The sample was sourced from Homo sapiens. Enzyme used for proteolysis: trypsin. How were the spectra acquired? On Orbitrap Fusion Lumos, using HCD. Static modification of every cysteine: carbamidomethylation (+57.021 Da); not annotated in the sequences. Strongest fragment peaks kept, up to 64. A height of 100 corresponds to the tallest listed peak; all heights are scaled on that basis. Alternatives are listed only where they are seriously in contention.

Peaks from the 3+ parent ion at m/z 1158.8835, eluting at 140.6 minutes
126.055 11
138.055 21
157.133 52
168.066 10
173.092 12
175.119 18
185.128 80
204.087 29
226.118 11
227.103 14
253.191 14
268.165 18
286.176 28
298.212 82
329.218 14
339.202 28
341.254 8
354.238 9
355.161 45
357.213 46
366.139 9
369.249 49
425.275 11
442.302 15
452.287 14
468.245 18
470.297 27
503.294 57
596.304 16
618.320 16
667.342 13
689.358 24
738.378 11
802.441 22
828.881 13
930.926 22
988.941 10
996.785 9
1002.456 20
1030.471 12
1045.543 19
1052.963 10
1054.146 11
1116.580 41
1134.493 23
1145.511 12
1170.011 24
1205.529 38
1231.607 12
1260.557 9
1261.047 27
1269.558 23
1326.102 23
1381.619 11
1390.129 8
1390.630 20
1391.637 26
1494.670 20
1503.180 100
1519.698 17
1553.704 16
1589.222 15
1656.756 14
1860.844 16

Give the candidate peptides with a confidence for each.
AIIATPEQLQAAYEDGFHQCDAGWLADQTVR
Reliability: 0.99

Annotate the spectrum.
175.119 [y1], 503.294 [y4], 618.320 [y5], 689.358 [y6], 802.441 [y7], 1045.543 [y9], 1116.580 [y10], 1231.607 [y11], 1391.637 [y12], 1519.698 [y13], 1656.756 [y14], 828.881 [y14++], 1860.844 [y16], 930.926 [y16++], 1052.963 [y18++], 1134.493 [y19++], 1170.011 [y20++], 1205.529 [y21++], 1269.558 [y22++], 1326.102 [y23++], 1390.129 [y24++], 1503.180 [y26++], 1553.704 [y27++], 1589.222 [y28++], 185.128 [b2], 298.212 [b3], 369.249 [b4], 470.297 [b5], 1260.557 [y22-H2O++], 1261.047 [y22-NH3++], 1381.619 [y24-NH3++], 1494.670 [y26-NH3++], 452.287 [b5-H2O], 157.133 [a2], 341.254 [a4], 442.302 [a5], 173.092 [internal AT], 227.103 [internal PE], 268.165 [internal IAT-H2O], 286.176 [internal IAT], 355.161 [internal PEQ], 468.245 [internal PEQL], 596.304 [internal PEQLQ], 667.342 [internal PEQLQA], 1390.630 [y24++ M+1]

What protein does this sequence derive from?
Aggrecan core protein (ACAN, P16112), residues 180 to 210.

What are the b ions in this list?
b2, b3, b4 and b5.